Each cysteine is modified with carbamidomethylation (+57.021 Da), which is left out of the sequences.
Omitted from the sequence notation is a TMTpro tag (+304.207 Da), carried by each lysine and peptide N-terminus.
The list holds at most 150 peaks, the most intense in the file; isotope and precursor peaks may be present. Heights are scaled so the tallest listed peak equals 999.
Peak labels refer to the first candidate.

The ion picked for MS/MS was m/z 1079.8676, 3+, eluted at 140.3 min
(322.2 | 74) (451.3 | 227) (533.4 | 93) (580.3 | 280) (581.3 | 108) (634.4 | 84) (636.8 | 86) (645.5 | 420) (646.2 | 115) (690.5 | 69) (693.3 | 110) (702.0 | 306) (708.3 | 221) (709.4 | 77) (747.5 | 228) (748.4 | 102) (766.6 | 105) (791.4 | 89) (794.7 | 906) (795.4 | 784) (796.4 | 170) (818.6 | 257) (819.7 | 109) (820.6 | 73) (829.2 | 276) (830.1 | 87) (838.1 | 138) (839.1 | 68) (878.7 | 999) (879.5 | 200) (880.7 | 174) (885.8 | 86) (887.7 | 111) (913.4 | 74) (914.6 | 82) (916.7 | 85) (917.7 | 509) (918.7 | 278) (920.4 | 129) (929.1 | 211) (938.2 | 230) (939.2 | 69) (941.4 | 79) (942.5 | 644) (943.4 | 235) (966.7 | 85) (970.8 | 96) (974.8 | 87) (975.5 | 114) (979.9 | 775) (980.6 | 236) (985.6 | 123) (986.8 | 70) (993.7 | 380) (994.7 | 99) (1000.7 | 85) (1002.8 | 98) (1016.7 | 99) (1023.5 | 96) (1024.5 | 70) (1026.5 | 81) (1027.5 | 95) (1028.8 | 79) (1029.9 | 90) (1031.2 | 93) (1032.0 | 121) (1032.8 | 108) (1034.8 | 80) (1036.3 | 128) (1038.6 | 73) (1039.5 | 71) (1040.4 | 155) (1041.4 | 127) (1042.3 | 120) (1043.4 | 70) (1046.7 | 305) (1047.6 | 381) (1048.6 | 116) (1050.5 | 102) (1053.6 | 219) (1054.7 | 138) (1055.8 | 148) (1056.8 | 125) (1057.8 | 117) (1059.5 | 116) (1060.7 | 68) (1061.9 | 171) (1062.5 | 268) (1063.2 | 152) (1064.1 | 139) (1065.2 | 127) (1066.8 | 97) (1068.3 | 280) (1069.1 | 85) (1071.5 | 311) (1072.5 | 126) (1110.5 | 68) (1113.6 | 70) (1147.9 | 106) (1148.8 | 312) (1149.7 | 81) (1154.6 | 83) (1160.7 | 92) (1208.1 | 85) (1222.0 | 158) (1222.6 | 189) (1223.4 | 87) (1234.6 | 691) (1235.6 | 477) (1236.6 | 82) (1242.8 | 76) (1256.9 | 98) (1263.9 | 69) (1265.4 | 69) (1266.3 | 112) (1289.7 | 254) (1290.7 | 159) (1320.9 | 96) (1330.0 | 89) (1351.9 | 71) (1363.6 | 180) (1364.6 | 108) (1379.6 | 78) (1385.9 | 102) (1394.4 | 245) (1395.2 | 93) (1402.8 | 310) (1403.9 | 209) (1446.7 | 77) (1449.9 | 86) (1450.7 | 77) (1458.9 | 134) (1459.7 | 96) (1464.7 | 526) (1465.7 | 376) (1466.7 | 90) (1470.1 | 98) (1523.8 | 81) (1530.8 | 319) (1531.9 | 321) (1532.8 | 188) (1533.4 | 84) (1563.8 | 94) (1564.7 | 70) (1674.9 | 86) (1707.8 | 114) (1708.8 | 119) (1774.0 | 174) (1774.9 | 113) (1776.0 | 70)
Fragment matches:
y2 +FR: 322.2
y3 +E: 451.3
y4 +E: 580.3
y5 +Q: 708.3
y6 +S: 795.4
y7 +F: 942.5
y8 +E: 1071.5
y9 +Y: 1234.6
y10 +E: 1363.6
y11 +T: 1464.7
y12 +V: 1563.8
y14 +GS: 1707.8
b2 +EV: 533.4
b3 +T: 634.4
b4 +L: 747.5
b5 +A: 818.6
b6 +V: 917.7
b7 +E: 1046.7
b8 +N: 1160.7
b9 +E: 1289.7
b9^2: 645.5
b10^2 +L: 702.0
b11 +Q: 1530.8
b12^2 +G: 794.7
b13 +S: 1674.9
b13^2: 838.1
b14 +V: 1774.0
b14^2: 887.7
b15^2 +T: 938.2
b16^2 +E: 1002.8
b18^2 +YE: 1148.8
b21^2 +FSQ: 1330.0
b22^2 +E: 1394.4
b23^2 +E: 1458.9
y5-H2O: 690.5
y11-H2O: 1446.7
b13-H2O^2: 829.2
b14-H2O^2: 878.7
b16-H2O^2: 993.7
b21-H2O^2: 1320.9
b23-H2O^2: 1449.9
b10 or y24^2: 1402.8
y4 iso1: 581.3
y5 iso1: 709.4
b4 iso1: 748.4
y6 iso1: 796.4
b5 iso1: 819.7
y7 iso1: 943.4
y8 iso1: 1072.5
y9 iso1: 1235.6
b9 iso1: 1290.7
y10 iso1: 1364.6
y11 iso1: 1465.7
b11 iso1: 1531.9
y12 iso1: 1564.7
y14 iso1: 1708.8
b14 iso1: 1774.9
Assignment: EVTLAVENELQGSVTEYEFSQEEFR
Posterior probability: 99%
Modified residues: only the fixed ones
Precursor error: +3.8 ppm
Backbone bonds with an ion: 22 of 24
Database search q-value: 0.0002
From protein: Nuclear pore complex protein Nup160 (NUP160, Q12769)

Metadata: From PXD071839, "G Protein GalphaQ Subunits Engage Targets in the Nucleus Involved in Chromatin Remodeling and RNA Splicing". The origin of the sample is Homo sapiens. Conditions of this sample: strain: HEK293A; material: cells; extract: streptavidin pulldown of biotinylated proteins; multiplexed conditions: Galphaq(Q209L)-TurboID, Galphaq(wild type)-TurboID, TurboID-CaaX control. Protein cleavage by trypsin. MS instrument: Orbitrap Fusion | fragmentation: CID. Fragment masses are of low resolution, good to about 0.5 m/z.